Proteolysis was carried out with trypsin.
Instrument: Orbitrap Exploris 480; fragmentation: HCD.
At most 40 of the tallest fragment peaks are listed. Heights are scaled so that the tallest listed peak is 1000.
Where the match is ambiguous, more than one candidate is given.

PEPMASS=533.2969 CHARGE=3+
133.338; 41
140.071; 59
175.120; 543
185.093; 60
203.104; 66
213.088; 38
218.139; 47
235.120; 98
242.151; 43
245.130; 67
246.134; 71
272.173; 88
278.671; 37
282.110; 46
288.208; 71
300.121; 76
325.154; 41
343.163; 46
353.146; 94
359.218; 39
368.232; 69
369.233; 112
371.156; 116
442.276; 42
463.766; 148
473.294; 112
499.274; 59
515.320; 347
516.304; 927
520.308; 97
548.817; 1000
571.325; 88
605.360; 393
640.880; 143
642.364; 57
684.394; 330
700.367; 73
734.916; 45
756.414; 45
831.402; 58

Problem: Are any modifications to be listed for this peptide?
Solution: No modifications to list.

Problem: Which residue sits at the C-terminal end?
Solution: Arginine, written R.

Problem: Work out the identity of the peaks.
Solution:
ion	m/z
y1	175.120
y2	272.173
y4++	278.671
y6	756.414
y8++	463.766
y9++	520.308
y10++	548.817
y11++	605.360
y12++	640.880
y13++	684.394
y14++	734.916
b2-H2O	213.088
b3-H2O	300.121
b4-H2O	371.156
a2	203.104
internal-ALG	242.151

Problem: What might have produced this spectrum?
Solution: ETSALGLAVAEQRPR [0.99]

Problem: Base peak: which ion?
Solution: m/z 548.817 corresponds to y10++, i.e. the last 10 residues (GLAVAEQRPR), charge 2+.

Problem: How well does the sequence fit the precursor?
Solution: The calculated m/z comes out at 533.2934, for an error of +6.6 ppm.

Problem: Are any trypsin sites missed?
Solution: None were missed.